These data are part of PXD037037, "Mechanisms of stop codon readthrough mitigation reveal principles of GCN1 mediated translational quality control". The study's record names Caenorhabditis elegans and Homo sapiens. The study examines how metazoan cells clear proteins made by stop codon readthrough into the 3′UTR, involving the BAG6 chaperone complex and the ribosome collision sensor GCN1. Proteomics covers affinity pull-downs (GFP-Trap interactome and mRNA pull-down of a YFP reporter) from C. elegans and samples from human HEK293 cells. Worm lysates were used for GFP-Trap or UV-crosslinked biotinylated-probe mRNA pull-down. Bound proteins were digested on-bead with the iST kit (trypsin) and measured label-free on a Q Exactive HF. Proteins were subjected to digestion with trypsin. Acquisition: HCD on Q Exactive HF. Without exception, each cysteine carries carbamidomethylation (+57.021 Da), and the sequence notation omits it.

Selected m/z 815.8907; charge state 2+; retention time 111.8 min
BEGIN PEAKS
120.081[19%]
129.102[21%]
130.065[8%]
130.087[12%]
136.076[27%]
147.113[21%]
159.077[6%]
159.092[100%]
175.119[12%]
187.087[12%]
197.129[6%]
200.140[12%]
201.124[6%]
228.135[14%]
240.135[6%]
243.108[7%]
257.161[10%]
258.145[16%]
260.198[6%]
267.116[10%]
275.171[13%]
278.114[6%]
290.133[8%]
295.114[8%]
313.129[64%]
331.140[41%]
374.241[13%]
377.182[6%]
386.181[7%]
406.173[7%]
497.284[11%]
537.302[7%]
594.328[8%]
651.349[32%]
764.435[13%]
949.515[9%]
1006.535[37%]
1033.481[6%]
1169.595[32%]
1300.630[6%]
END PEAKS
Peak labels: 147.113 y1; 275.171 y2; 374.241 y3; 537.302 y4; 594.328 y5; 651.349 y6; 764.435 y7; 949.515 y9; 1006.535 y10; 1169.595 y11; 1300.630 y12; 331.140 b3; 129.102 y1-H2O; 130.087 y1-NH3; 257.161 y2-H2O; 258.145 y2-NH3; 313.129 b3-H2O; 200.140 VQ-CO internal; 228.135 VQ internal; 243.108 GGQ internal; 267.116 MY-CO internal; 278.114 YGG internal; 295.114 MY internal; 377.182 GGYV internal; 406.173 YGGQ internal; 136.076 immonium Y; 159.092 immonium W
Proposed sequence: GSWMYGGQIGGYVQK
Match confidence: 0.99
Elemental formula: C74H107N19O21S | Bond coverage: 11 of 14 | Protein: Carboxypeptidase (ctsa-2, Q94269) | Species: Caenorhabditis elegans | Precursor neutral mass: 1629.767 Da